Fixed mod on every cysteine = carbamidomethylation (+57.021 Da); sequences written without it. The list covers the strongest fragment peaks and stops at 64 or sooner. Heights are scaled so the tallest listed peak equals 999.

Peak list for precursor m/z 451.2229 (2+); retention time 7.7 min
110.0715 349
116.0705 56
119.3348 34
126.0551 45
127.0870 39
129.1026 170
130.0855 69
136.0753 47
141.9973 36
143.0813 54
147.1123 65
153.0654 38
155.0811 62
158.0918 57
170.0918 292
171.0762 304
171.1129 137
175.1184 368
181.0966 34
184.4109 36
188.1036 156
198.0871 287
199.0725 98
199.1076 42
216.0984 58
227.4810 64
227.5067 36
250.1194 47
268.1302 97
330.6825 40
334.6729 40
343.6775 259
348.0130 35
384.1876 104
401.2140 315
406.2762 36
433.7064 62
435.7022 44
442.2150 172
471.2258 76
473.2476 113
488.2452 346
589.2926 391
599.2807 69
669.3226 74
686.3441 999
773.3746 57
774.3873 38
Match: QSPTSPER
Probability: 0.99
Modifications: none
Elemental formula: C36H60N12O15
Theoretical neutral mass: 900.4301 Da
Cleavages seen: 6 of 7
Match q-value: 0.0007
Protein match: KRT15 protein (KRT15, Q17QL7)
Measured neutral mass: 900.431 Da
Residues the ladder does not order: P6-E7
Identified fragments: 158.0918 y1-NH3 | 171.1129 int PT-CO | 175.1184 y1 | 181.0966 int PT-H2O | 188.1036 a2 | 198.0871 b2-H2O | 199.0725 b2-NH3 | 199.1076 int PT | 216.0984 b2 | 334.6729 y6-H2O++ | 343.6775 y6++ | 384.1876 y3-NH3 | 401.2140 y3 | 442.2150 precursor-H2O++ | 488.2452 y4 | 589.2926 y5 | 669.3226 y6-NH3 | 686.3441 y6 | 773.3746 y7

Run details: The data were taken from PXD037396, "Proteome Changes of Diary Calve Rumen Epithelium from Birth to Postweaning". The sample originates from Bos taurus. Sample details: strain: Holstein; material: rumen epithelium. enzyme=trypsin. Mass spectrometer: Q Exactive HF. Fragmentation method: HCD.